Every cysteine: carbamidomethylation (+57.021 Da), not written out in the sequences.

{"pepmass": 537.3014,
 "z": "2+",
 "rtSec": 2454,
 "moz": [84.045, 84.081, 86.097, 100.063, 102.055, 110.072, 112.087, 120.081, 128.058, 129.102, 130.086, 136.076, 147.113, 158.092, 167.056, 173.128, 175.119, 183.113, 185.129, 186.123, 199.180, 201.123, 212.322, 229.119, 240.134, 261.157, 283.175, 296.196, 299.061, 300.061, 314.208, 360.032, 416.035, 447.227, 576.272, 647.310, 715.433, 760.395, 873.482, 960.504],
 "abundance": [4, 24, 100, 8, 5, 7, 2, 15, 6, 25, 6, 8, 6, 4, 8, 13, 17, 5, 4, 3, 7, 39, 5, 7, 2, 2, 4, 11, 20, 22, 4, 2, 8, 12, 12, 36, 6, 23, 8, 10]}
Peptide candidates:
1. ISILAESNAR (confidence 0.99)
Chemical formula: C45H80N14O16
Explained intensity: 61%
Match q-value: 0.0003
Peak labels:
  86.097 imm(L/I)
  201.123 b2
  647.310 y6
  760.395 y7
  175.119 y1
  173.128 a2
  576.272 y5
  447.227 y4
  296.196 b3-H2O
  960.504 y9
  873.482 y8
  183.113 b2-H2O
  102.055 imm(E)
  314.208 b3
  185.129 LA internal
  84.045 imm(E-H2O)
  158.092 y1-NH3
  112.087 imm(R-NH3)

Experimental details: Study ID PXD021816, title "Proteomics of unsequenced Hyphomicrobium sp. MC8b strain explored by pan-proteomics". The sample is from Hyphomicrobium sp. MC8b. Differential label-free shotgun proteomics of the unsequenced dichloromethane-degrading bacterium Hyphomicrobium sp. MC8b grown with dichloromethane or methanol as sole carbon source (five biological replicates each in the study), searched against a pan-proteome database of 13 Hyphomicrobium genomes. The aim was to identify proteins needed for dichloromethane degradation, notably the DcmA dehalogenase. The sample: strain: MC8b; material: cells; medium: mineral minimal medium; time: exponential phase; genome: PRJEB40967. Protease for the digest: trypsin. Run on Q Exactive HF.